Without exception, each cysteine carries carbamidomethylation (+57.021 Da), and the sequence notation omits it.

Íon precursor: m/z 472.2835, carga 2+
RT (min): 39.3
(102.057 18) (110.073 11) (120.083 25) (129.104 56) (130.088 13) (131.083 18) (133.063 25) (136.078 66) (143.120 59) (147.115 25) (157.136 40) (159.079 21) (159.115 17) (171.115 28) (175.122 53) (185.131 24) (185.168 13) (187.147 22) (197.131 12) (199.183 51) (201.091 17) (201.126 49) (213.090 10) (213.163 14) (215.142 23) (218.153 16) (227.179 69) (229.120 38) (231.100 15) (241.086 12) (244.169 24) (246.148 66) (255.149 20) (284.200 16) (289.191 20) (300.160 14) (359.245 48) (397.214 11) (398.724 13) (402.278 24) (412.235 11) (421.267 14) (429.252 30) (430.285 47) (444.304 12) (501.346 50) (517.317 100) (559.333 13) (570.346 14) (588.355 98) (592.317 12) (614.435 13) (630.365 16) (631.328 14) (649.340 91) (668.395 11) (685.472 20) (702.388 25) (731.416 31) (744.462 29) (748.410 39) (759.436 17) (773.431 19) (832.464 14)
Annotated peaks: {"102.057": "a(1)", "129.104": "y(1)-H2O", "130.088": "y(1)-NH3", "147.115": "y(1)", "201.126": "y(2)-NH3", "218.153": "y(2)", "231.100": "a(2)", "241.086": "b(2)-H2O", "289.191": "y(3)", "402.278": "y(4)", "501.346": "y(5)", "614.435": "y(6)", "685.472": "y(7)"}
Suggested sequence: EEAIVLAAK
How sure: strong
Formula: C42H74N10O14 | Error: +14.7 ppm | Order taken from the database: none

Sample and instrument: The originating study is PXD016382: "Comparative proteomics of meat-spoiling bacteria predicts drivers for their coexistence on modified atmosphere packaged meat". Proteins were proteolysed with trypsin. For these measurements the instrument was Q Exactive HF-X and fragmentation was done by HCD.